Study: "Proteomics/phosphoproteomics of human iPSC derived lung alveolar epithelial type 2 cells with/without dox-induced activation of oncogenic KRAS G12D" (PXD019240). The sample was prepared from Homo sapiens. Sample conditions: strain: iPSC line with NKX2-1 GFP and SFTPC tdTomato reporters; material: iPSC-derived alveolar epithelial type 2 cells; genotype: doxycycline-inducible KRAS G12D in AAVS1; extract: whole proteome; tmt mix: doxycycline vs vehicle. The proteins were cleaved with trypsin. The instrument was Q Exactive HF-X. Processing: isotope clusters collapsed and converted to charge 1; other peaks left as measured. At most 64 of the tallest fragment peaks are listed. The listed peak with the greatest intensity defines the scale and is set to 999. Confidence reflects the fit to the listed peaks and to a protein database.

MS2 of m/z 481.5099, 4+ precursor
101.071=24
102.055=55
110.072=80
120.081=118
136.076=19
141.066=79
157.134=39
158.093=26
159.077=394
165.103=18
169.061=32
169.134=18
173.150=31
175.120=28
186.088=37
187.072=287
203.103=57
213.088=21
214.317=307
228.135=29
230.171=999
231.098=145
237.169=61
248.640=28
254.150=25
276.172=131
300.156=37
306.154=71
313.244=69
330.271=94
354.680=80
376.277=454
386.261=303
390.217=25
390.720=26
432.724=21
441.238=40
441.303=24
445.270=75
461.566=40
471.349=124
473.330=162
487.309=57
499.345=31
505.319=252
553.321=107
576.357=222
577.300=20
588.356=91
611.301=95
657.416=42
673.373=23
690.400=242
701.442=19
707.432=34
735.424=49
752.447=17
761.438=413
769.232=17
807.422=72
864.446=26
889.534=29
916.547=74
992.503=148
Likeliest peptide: [TMT6plex]-EHDPVGQMVNNPK[TMT6plex], 0.99
Molecular formula: C77[13C]8H137N21[15N]2O25S | Calculated monoisotopic mass: 1922.0086 Da | Precursor error: +1.0 ppm | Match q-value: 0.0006 | Source protein: Exportin-2 (CSE1L, P55060) | Location: 913-925 | Protein's organism: Homo sapiens | Neutral mass: 1922.010 Da
Peaks accounted for:
101.071: imm. Q
102.055: imm. E
110.072: imm. H
230.171: whole tag
237.169: y2++
248.640: b2++
306.154: b3++
354.680: b4++
376.277: y1
432.724: b6++
473.330: y2
611.301: b3
807.422: b5
864.446: b6
992.503: b7